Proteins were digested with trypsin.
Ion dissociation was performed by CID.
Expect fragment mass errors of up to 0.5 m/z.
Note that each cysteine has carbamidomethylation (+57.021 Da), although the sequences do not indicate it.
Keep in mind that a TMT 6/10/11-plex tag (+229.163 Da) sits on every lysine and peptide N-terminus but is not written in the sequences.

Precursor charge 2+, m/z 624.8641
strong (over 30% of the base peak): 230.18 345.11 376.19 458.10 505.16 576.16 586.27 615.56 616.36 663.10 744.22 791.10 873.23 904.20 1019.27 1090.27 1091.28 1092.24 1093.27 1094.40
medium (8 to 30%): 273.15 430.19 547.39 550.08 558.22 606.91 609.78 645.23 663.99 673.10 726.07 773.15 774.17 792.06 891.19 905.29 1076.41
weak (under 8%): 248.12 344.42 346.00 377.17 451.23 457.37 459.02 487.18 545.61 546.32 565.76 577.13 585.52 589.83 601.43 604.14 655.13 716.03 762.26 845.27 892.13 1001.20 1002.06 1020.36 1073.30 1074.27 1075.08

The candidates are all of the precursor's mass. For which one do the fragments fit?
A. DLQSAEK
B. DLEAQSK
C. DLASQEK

(A)
The matched b and y ions number 12 for A, 6 for B and 9 for C.

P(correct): 99%
Interpreted peaks:
  376.19 y1
  505.16 y2
  576.16 y3
  663.10 y4
  791.10 y5
  904.20 y6
  345.11 b1
  458.10 b2
  586.27 b3
  673.10 b4
  744.22 b5
  873.23 b6
  487.18 y2-H2O
  773.15 y5-H2O
  774.17 y5-NH3
  655.13 b4-H2O
  726.07 b5-H2O
  430.19 a2
  845.27 a6
  558.22 a3 or y3-H2O
  645.23 y4-H2O or a4
  615.56 parent-H2O^2
  377.17 y1+i
  459.02 b2+i
  577.13 y3+i
  663.99 y4+i
  792.06 y5+i
  905.29 y6+i